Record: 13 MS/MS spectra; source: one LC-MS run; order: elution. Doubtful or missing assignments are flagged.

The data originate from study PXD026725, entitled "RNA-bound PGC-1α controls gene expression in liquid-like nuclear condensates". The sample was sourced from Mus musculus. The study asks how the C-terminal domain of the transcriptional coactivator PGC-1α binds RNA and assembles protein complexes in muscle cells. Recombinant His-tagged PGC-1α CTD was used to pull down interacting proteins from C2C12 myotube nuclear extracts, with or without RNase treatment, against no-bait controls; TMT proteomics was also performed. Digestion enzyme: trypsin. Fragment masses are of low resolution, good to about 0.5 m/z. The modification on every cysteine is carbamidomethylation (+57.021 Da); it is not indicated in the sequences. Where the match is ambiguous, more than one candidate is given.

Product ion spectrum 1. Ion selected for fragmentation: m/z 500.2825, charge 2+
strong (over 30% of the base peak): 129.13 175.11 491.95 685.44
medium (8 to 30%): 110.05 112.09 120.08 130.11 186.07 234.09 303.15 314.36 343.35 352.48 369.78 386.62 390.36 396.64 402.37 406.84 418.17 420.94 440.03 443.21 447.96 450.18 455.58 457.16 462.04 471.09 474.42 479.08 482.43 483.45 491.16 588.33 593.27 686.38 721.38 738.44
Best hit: QPEKVAATR [about even]
Fragment assignments: 175.11 = y1+; 418.17 = y4+; 491.16 = prec-H2O++

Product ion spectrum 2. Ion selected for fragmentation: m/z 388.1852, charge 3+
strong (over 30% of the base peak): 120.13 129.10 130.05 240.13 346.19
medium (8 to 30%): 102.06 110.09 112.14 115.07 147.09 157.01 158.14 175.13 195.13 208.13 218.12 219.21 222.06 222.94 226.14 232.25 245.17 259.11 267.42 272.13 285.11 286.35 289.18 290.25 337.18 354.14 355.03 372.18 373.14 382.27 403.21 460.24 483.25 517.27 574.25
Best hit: EKNEPEM[Oxidation]AAK [almost certain]
Fragment assignments: 147.09 = y1+; 218.12 = y2+; 289.18 = y3+; 517.27 = y9++; 372.18 = b3+; 129.10 = y1-H2O+; 272.13 = y3-NH3+; 240.13 = b2-H2O+; 354.14 = b3-H2O+; 483.25 = b4-H2O+; 102.06 = a1+

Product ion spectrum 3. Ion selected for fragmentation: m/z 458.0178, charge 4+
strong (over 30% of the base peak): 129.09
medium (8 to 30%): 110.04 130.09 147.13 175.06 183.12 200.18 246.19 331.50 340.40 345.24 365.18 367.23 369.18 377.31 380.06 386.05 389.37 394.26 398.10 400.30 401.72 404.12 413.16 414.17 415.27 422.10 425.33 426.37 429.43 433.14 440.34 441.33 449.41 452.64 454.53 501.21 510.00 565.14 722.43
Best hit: AKPLATTQPAKTSTSKAK [highly likely]
Fragment assignments: 147.13 = y1+; 433.14 = y4+; 722.43 = y7+; 510.00 = y10++; 200.18 = b2+; 129.09 = y1-H2O+; 183.12 = b2-NH3+

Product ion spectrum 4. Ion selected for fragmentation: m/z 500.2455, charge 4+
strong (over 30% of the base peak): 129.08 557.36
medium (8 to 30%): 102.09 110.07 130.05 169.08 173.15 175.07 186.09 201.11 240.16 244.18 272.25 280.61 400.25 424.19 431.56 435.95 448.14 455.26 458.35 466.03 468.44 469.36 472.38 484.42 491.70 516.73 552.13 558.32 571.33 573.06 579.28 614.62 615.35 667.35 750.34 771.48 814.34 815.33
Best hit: AEEKPSQPVCQKENEPK [highly likely]
Fragment assignments: 244.18 = y2+; 516.73 = y8++; 201.11 = b2+; 458.35 = b4+; 129.08 = y1-H2O+; 173.15 = a2+; 557.36 = y14+++ or y9-H2O++

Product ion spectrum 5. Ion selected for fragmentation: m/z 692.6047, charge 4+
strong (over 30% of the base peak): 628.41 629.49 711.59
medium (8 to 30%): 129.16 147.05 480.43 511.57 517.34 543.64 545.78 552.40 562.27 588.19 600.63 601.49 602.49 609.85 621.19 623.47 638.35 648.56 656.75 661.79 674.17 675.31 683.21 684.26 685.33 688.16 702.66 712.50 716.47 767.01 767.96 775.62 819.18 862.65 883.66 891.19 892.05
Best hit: GSDEKKAASLGSSQPSRPHVGEAATATK [highly likely]
Fragment assignments: 147.05 = y1+; 562.27 = y6+; 711.59 = y14++; 775.62 = y15++; 819.18 = y16++; 862.65 = y17++; 891.19 = y18++; 716.47 = b7+; 609.85 = b13++; 129.16 = y1-H2O+; 628.41 = b6-NH3+; 883.66 = b18-H2O++; 517.34 = b5+ or y15+++; 674.17 = b14++ or b20+++; 688.16 = prec-H2O++++

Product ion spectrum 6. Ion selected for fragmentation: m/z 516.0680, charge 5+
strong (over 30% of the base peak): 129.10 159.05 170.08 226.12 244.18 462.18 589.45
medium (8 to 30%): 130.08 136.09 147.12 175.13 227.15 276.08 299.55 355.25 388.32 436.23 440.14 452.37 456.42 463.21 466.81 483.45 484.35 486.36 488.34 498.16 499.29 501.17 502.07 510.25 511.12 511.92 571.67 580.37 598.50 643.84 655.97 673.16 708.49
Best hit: WADQKQDSSPQKPQEPKPTGVPK [highly likely]
Fragment assignments: 147.12 = y1+; 244.18 = y2+; 598.50 = y6+; 589.45 = y11++; 501.17 = b4+; 129.10 = y1-H2O+; 226.12 = y2-H2O+; 580.37 = y6-H2O+ or y11-H2O++; 708.49 = y7-H2O+ or y13-H2O++; 159.05 = imm(W)

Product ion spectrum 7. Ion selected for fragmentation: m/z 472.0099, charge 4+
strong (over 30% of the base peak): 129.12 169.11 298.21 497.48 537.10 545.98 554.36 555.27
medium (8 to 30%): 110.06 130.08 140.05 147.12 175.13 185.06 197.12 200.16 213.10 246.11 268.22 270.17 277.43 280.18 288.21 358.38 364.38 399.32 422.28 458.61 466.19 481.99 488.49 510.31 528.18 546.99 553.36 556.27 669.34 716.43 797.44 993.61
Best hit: ETPVTPAVPPVKNPSSHK [highly likely]
Fragment assignments: 147.12 = y1+; 669.34 = y6+; 797.44 = y7+; 993.61 = y9+; 497.48 = y9++; 545.98 = y10++; 364.38 = y10+++; 528.18 = b5+; 129.12 = y1-H2O+; 488.49 = y9-H2O++; 213.10 = b2-H2O+; 510.31 = b5-H2O+; 399.32 = y7++ or a4+; 110.06 = imm(H)

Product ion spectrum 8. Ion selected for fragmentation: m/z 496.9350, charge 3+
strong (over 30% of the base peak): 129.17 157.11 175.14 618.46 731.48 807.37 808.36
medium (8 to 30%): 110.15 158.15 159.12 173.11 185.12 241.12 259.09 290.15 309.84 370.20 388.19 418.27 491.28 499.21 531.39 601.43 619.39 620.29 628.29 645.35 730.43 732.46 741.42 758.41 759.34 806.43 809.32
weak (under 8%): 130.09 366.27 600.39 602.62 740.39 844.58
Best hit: KEEEELISLKDR [almost certain]
Fragment assignments: 175.14 = y1+; 290.15 = y2+; 418.27 = y3+; 531.39 = y4+; 618.46 = y5+; 309.84 = y5++; 731.48 = y6+; 366.27 = y6++; 844.58 = y7+; 645.35 = b5+; 758.41 = b6+; 157.11 = y1-H2O+; 601.43 = y5-NH3+; 241.12 = b2-NH3+; 370.20 = b3-NH3+; 499.21 = b4-NH3+; 628.29 = b5-NH3+; 740.39 = b6-H2O+; 741.42 = b6-NH3+; 491.28 = prec-H2O+++; 619.39 = y5+ isotope; 732.46 = y6+ isotope; 759.34 = b6+ isotope

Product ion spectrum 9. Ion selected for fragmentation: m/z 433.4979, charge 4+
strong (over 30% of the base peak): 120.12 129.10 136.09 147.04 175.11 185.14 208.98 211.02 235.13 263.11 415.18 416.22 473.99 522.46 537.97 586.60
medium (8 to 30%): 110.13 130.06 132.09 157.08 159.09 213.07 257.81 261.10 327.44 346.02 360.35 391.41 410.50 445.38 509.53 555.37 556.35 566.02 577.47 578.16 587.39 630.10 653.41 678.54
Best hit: YVLPSPGQGRPYIRK [almost certain]
Fragment assignments: 147.04 = y1+; 445.38 = y7++; 509.53 = y8++; 537.97 = y9++; 586.60 = y10++; 391.41 = y10+++; 630.10 = y11++; 678.54 = y12++; 263.11 = b2+; 129.10 = y1-H2O+; 235.13 = a2+; 136.09 = imm(Y)

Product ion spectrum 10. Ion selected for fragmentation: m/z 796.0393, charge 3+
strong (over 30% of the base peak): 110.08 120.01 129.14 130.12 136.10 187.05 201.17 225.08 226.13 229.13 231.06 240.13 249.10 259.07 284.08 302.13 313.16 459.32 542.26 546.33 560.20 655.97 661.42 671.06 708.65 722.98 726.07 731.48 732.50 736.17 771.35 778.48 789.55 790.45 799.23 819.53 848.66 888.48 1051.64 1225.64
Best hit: EFGEDLVEQNSSYVQDSPSKK [highly likely]
Fragment assignments: 459.32 = y4+; 546.33 = y5+; 661.42 = y6+; 789.55 = y7+; 888.48 = y8+; 1051.64 = y9+; 1225.64 = y11+; 848.66 = y15++; 129.14 = y1-H2O+; 249.10 = a2+; 799.23 = y14++ or b14++; 120.01 = imm(F); 136.10 = imm(Y)

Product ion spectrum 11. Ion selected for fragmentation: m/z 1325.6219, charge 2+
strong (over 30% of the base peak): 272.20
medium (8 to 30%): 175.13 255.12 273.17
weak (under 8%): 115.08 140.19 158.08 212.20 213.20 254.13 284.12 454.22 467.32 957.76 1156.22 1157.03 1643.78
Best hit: [Gln->pyro-Glu]-QLDGGPADESGPRPVQYVESTPDPR [about even]
Fragment assignments: 175.13 = y1+; 272.20 = y2+; 957.76 = y17++; 1156.22 = y22++; 454.22 = b5+; 158.08 = y1-NH3+; 254.13 = y2-H2O+; 255.12 = y2-NH3+; 467.32 = y4-NH3+

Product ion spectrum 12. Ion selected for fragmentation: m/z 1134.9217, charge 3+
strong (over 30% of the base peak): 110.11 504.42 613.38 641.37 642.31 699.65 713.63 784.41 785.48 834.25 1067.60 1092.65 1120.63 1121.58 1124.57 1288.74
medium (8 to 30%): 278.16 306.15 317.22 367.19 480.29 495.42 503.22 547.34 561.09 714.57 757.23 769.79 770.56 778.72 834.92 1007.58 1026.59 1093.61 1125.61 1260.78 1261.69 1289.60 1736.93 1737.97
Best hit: CRQPVPPTALPAHLQPSAQTQGPWPLASSGPR [highly likely]
Fragment assignments: 503.22 = y5+; 784.41 = y8+; 1067.60 = y10+; 1124.57 = y11+; 1736.93 = y17+; 317.22 = b2+; 641.37 = b5+; 1007.58 = b9+; 504.42 = b9++; 1120.63 = b10+; 561.09 = b10++; 1288.74 = b12+; 713.63 = b13++; 769.79 = b14++; 834.25 = b15++; 495.42 = b9-H2O++; 613.38 = a5+; 1092.65 = a10+; 1260.78 = a12+; 110.11 = imm(H); 642.31 = b5+ isotope; 1121.58 = b10+ isotope; 1125.61 = y11+ isotope; 1289.60 = b12+ isotope; 1737.97 = y17+ isotope

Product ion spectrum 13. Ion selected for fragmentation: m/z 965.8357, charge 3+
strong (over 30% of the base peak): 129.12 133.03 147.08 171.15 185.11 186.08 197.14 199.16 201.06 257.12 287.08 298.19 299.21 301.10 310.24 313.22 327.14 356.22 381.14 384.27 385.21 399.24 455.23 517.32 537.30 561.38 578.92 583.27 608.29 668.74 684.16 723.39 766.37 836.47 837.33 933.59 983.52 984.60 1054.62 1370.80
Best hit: VVNAAQSLLTACPSITSQAFLDANIYK [almost certain]
Fragment assignments: 147.08 = y1+; 310.24 = y2+; 537.30 = y4+; 608.29 = y5+; 723.39 = y6+; 836.47 = y7+; 983.52 = y8+; 1054.62 = y9+; 1370.80 = y12+; 199.16 = b2+; 313.22 = b3+; 384.27 = b4+; 455.23 = b5+; 583.27 = b6+; 129.12 = y1-H2O+; 171.15 = a2+; 837.33 = y7+ isotope; 984.60 = y8+ isotope